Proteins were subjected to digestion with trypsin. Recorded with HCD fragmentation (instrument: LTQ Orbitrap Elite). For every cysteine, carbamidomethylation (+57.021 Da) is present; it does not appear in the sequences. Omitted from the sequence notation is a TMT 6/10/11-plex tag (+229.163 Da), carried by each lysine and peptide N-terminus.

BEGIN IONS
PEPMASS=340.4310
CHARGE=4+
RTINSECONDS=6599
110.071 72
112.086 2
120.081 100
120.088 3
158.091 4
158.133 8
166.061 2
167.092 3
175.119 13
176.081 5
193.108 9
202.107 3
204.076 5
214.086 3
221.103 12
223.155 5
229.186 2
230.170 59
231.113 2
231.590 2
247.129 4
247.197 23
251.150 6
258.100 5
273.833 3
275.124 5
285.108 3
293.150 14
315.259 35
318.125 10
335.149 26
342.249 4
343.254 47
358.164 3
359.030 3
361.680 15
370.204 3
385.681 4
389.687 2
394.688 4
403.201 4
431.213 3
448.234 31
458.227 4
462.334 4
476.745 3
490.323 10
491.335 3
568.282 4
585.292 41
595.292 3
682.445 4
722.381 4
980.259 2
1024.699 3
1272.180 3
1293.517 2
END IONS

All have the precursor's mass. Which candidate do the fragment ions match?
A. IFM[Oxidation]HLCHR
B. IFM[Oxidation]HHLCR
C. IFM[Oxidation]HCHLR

B, which is IFM[Oxidation]HHLCR.

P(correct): 99%
Peaks accounted for: y1 +R 175.119, y2 +C 335.149, y3 +L 448.234, y4 +H 585.292, y4++ 293.150, y5++ +H 361.680, b1 +I 343.254, b2 +F 490.323, y1-NH3 158.091, y2-NH3 318.125, a1 315.259, internal HL-CO 223.155, internal HH-CO 247.129, internal HL 251.150, internal HH 275.124, immonium H 110.071, immonium R-NH3 112.086, immonium F 120.081, whole tag 230.170, b2 13C 491.335